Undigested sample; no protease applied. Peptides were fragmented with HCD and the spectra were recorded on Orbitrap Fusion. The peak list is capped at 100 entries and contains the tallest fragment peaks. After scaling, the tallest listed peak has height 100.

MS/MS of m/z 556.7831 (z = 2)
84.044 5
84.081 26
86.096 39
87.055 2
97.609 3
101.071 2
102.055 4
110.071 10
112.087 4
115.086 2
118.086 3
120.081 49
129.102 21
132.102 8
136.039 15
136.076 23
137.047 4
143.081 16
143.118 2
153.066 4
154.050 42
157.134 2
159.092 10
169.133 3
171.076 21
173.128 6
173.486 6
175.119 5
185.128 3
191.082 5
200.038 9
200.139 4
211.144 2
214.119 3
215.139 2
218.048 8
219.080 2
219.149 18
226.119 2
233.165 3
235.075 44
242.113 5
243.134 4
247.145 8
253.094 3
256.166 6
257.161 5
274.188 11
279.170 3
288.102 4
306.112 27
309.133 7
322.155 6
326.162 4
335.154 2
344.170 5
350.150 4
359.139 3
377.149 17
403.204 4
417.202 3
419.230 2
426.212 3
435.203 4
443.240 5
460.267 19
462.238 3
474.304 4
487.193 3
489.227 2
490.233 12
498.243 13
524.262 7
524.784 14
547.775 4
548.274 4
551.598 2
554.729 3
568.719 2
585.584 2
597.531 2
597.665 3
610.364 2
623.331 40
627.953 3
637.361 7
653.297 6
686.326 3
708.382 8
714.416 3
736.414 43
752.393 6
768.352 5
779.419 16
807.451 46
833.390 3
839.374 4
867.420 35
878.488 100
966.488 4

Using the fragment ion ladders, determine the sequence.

With m/z 556.7831 and charge 2+, the precursor has a neutral mass of 1111.552 Da.

Stepping through the y ions from the C-terminus, beginning from water plus a proton (19.018):
y1 118.086: +99.068 = V
y2 274.188: +156.102 = R
y3 460.267: +186.079 = W
y4 623.331: +163.064 = Y
y5 736.414: +113.083 = L/I
y6 807.451: +71.037 = A
y7 878.488: +71.037 = A
Subtracting the last y ion from MH+: 234.07 = tentatively M(+15.99) + S, order unknown

The b ions, taken from the N-terminus, build up from a proton (1.007):
b2 235.075: +234.068 = tentatively C + M, or M(+15.99) + S, order unknown
b3 306.112: +71.037 = A
b4 377.149: +71.037 = A
b5 490.233: +113.084 = L/I
b6 653.297: +163.064 = Y
b7 839.374: +186.077 = W
Gap from the last b ion to MH+ - H2O: 255.17 = tentatively R + V, order unknown

The steps fix {234.068}AALYWRV, where a mass stands for residues that they leave open. L is written for L/I.

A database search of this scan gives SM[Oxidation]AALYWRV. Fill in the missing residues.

234.068: SM[Oxidation], 234.067 by calculation
The whole peptide comes to 1111.548 Da, against 1111.552 measured.

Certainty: 0.99
What each peak is: 878.488 (y7); 807.451 (y6); 235.075 (b2); 736.414 (y5); 623.331 (y4); 86.096 (imm. L/I); 306.112 (b3); 136.076 (imm. Y); 171.076 (b2-CH4SO); 460.267 (y3); 377.149 (b4); 143.081 (AA internal); 524.784 (precursor-CH4SO(2+)); 498.243 (b8(2+)); 490.233 (b5); 274.188 (y2); 159.092 (imm. W); 256.166 (AAL internal); 653.297 (b6); 322.155 (YW-CO internal); 242.113 (b3-CH4SO); 257.161 (y2-NH3); 443.240 (y3-NH3); 288.102 (b3-H2O); 548.274 (precursor-NH3(2+)); 547.775 (precursor-H2O(2+)); 350.150 (YW internal); 839.374 (b7); 112.087 (imm. R-NH3); 403.204 (M[Oxidation]AAL internal); 185.128 (AL internal); 359.139 (b4-H2O); 462.238 (a5); 118.086 (y1); 219.080 (M[Oxidation]A internal); 419.230 (AALY internal); 157.134 (AL-CO internal); 115.086 (AA-CO internal)
Probable second peptide in the scan: FVDDYTVRV [z=2] - 247.145 (b2); 474.304 (y4); 752.393 (y6); 867.420 (y7); 966.488 (y8)